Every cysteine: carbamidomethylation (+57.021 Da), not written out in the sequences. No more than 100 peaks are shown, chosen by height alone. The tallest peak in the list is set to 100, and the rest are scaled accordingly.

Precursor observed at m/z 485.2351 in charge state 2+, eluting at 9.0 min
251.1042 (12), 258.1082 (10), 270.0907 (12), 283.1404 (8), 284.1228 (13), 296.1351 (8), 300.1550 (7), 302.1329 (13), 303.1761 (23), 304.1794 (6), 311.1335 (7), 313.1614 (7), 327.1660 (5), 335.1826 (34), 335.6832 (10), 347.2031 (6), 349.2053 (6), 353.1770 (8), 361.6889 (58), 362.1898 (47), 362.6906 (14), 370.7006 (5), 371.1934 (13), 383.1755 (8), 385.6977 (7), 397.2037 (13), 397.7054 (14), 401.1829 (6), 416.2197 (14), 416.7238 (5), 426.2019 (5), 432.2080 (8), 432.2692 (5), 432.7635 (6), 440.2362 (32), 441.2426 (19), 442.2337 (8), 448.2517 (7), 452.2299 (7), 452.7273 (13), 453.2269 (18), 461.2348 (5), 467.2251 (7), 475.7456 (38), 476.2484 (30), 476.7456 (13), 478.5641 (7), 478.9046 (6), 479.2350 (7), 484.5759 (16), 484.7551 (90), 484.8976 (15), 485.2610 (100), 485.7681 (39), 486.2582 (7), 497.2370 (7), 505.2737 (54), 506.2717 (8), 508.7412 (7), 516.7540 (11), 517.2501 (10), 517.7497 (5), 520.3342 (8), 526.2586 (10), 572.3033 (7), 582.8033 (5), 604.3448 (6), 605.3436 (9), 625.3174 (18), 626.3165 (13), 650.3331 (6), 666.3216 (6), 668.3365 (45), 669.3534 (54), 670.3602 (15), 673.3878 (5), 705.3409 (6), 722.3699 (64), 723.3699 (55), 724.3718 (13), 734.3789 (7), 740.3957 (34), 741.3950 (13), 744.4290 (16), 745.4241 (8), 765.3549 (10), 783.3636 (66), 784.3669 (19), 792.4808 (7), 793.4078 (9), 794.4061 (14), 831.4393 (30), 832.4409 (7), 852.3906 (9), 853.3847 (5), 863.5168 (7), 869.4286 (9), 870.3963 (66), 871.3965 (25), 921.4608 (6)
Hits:
* VSDYGTATR (prob. 99%)
Elemental formula: C40H64N12O16
Monoisotopic mass: 968.4563 Da
Error: -0.7 ppm
Explained intensity: 19%
Backbone bonds with an ion: 6 of 8
Species: Myxococcus xanthus
Order not fixed by the main ion series: A7-R9
Marked peaks: 347.2031 y3, 448.2517 y4, 505.2737 y5, 668.3365 y6, 783.3636 y7, 870.3963 y8, 302.1329 b3, 765.3549 y7-H2O, 852.3906 y8-H2O, 284.1228 b3-H2O, 784.3669 y7 M+1, 871.3965 y8 M+1
Likely co-fragmented peptide: VEAPAEQPK [z=2] - 300.1550 b3, 572.3033 y5, 669.3534 y6, 740.3957 y7

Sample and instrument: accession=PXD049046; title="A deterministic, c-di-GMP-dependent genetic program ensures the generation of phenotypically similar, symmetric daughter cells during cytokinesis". The sample is from Myxococcus xanthus. Conditions of this sample: material: cells; treatment: biotin 100 µM and cephalexin 35 µg/ml; time: 4 h; medium: 1% CTT liquid medium; extract: streptavidin enrichment of biotinylated proteins, on-bead tryptic digest. Protein cleavage by trypsin. The instrument in this experiment was Orbitrap Exploris 480; ions were fragmented by HCD.